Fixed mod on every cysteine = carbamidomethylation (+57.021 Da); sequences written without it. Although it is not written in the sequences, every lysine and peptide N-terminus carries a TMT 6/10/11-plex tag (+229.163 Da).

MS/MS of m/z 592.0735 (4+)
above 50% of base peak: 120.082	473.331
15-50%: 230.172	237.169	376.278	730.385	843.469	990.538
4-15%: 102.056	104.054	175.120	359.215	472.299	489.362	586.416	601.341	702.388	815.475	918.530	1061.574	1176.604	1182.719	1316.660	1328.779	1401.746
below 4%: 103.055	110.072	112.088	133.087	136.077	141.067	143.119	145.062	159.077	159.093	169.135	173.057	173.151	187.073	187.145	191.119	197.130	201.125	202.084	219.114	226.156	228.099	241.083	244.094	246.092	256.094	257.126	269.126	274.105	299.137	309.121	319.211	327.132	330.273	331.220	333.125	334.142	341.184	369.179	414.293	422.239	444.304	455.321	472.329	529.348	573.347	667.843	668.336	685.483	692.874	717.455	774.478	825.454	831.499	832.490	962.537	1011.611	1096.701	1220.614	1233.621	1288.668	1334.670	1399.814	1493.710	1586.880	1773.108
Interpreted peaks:
376.278 y(1)+
473.331 y(2)+
237.169 y(2)++
586.416 y(3)+
717.455 y(4)+
774.478 y(5)+
831.499 y(6)+
918.530 y(7)+
359.215 b(1)+
472.299 b(2)+
601.341 b(3)+
730.385 b(4)+
843.469 b(5)+
990.538 b(6)+
1061.574 b(7)+
1176.604 b(8)+
1233.621 b(9)+
1334.670 b(10)+
455.321 y(2)-H2O+
825.454 b(5)-H2O+
1316.660 b(10)-H2O+
331.220 a(1)+
444.304 a(2)+
573.347 a(3)+
702.388 a(4)+
815.475 a(5)+
962.537 a(6)+
141.067 int GT-H2O
145.062 int SG
159.077 int GT
173.057 int DG
187.073 int AD
191.119 int FA-CO
201.125 int IS
202.084 int SGG
219.114 int FA
244.094 int ADG
246.092 int GGM
256.094 int DGT-H2O
274.105 int DGT
333.125 int SGGM
334.142 int FAD
102.056 imm(E)
104.054 imm(M)
120.082 imm(F)
230.172 tag ion
Sequence: EIEELFADGTISGGMLPK, 99%
Molecular formula: C100[13C]8H175N21[15N]2O33S
Calculated monoisotopic mass: 2364.2652 Da
Matched intensity: 83%
Cleavages seen: 17 of 17
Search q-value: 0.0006

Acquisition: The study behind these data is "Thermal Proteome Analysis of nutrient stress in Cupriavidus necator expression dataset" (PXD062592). The biological material was derived from Cupriavidus necator H16. Sample details: strain: H16; material: cells. Peptides were generated by digestion with trypsin. Spectra were acquired on Q Exactive. Peaks come from MaxQuant's processed lists, in which most multiply charged fragments are given as 1+.